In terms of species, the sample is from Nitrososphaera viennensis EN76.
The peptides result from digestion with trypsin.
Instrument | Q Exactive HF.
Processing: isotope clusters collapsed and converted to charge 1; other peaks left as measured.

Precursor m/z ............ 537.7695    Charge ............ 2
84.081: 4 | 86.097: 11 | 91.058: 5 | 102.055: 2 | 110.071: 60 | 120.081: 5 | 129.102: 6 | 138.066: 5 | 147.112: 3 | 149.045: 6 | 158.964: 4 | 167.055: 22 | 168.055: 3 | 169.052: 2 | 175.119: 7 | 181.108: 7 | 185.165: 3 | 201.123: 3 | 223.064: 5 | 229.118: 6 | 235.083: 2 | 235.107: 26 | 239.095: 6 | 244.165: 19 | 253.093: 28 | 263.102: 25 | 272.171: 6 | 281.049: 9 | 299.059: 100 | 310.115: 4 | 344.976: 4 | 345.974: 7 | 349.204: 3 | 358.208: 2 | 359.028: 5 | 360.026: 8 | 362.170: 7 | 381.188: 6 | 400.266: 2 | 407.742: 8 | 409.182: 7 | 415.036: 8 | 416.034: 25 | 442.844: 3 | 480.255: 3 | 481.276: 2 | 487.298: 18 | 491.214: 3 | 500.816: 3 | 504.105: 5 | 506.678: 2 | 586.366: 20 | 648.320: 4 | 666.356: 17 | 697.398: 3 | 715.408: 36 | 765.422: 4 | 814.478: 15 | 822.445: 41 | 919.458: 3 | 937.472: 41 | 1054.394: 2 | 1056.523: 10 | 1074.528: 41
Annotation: 175.12 (y1 +R) | 480.26 (y4 +FAS) | 666.36 (y6 +SV) | 765.42 (y7 +V) | 822.45 (y8 +G) | 937.47 (y9 +D) | 253.09 (b2 +HD) | 310.12 (b3 +G) | 409.18 (b4 +V) | 919.46 (y9-H2O) | 235.08 (b2-H2O) | 381.19 (a4) | 1074.53 (p) | 110.07 (H immonium) | 120.08 (F immonium)
First choice: HDGVSVFASR (0.99)
Modifications: none
Calculated monoisotopic mass: 1073.5254 Da
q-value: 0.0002
Organism: Nitrososphaera viennensis
Observed mass: 1073.524 Da
Residues whose order the peaks leave open: S5-V6, F7-S9